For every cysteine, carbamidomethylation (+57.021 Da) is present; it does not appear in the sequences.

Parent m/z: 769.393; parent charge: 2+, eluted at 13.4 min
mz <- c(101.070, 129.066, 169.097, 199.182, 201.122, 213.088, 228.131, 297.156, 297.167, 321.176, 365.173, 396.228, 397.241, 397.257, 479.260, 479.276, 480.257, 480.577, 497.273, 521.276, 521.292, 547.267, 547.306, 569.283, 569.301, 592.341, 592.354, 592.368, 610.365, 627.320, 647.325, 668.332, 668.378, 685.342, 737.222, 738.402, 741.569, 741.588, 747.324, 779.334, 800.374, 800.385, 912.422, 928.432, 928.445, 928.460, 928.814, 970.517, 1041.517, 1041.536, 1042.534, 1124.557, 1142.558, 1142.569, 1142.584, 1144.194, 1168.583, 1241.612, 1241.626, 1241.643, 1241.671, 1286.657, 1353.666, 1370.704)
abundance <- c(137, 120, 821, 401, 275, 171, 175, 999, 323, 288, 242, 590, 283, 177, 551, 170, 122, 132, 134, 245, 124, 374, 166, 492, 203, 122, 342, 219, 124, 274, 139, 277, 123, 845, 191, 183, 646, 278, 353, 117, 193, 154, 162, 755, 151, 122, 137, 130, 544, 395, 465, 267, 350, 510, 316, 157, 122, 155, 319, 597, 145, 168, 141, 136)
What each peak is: {"101.070": "Q immonium", "169.097": "b2", "201.122": "internal-VT", "297.156": "b3", "321.176": "y3", "396.228": "b4", "479.260": "b5-H2O", "497.273": "b5", "569.301": "y5", "592.341": "b6-H2O", "610.365": "b6", "685.342": "y13²⁺", "738.402": "b7", "800.374": "y8", "928.432": "y9", "1041.517": "y10", "1124.557": "y11-H2O", "1142.569": "y11", "1241.643": "y12", "1286.657": "b13-H2O"}
Proposed peptide: (+26)-AAQVTIQSSGTFSSK - good, 90%
PTMs: an acetaldehyde adduct on the N-terminus | Bond coverage: 8 of 14 | Protein: Alpha-2-macroglobulin (A2M, P01023) | Location: 1275-1289 | Neutral mass: 1536.771 Da | Order not fixed by the main ion series: A1-A2, S8-G10, T11-F12, S13-K15

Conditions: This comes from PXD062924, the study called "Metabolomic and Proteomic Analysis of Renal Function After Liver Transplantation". Sample species: Homo sapiens. Sample conditions: run type: pooled QC; method: iterative MS/MS, 4 µl injection, HSA/immunoglobulin depleted. Digestion was done with trypsin. Frag. method: CID.